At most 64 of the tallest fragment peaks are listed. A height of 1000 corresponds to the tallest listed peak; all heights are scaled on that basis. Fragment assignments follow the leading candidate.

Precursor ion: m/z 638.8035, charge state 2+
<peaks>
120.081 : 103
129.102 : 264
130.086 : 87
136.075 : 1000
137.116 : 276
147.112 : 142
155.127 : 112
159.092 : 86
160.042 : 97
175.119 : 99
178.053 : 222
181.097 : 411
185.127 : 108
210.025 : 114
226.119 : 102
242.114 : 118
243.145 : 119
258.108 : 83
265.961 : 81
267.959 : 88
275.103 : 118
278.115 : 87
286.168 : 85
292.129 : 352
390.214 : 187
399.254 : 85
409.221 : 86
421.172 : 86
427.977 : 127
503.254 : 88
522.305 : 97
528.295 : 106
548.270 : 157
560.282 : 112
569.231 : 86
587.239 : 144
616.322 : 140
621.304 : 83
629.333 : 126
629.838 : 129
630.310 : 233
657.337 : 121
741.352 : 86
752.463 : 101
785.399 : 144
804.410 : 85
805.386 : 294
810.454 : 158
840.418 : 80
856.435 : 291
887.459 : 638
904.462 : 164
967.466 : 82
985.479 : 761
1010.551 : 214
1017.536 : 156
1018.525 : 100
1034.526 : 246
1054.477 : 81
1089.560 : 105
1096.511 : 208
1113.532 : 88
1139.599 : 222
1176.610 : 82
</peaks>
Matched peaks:
136.075 Y immonium
137.116 y1-18
155.127 y1
275.103 b2-17
286.168 y2
292.129 b2
399.254 y3
421.172 b3
528.295 y4
548.270 y9-18^2
657.337 y5
785.399 y6
856.435 y7
967.466 y8-18
985.479 y8
1096.511 y9-17
1113.532 y9
Shortlist:
1. YQEAQEEIMK[Label:13C(6)15N(2)] (99%)
Modifications: a heavy SILAC label on K10
Formula: C48[13C]6H85N11[15N]2O20S
Matched intensity: 37%
Backbone bonds with an ion: 9 of 9
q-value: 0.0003
From protein: Ankycorbin (RAI14, Q9P0K7)
Protein's organism: Homo sapiens
Measured neutral mass: 1275.592 Da
Order taken from the database: none

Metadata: The sample was taken from Homo sapiens. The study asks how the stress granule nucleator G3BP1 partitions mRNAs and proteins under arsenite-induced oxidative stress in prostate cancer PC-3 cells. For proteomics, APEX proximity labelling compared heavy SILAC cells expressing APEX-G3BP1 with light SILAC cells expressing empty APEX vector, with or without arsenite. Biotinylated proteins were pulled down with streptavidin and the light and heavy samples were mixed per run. Conditions of this sample: strain: PC-3; material: cells; extract: streptavidin pull-down of APEX-biotinylated proteins; silac mix: light empty-vector APEX control and heavy APEX-G3BP1. Protease used: trypsin. Instrument: Orbitrap Fusion Lumos, HCD.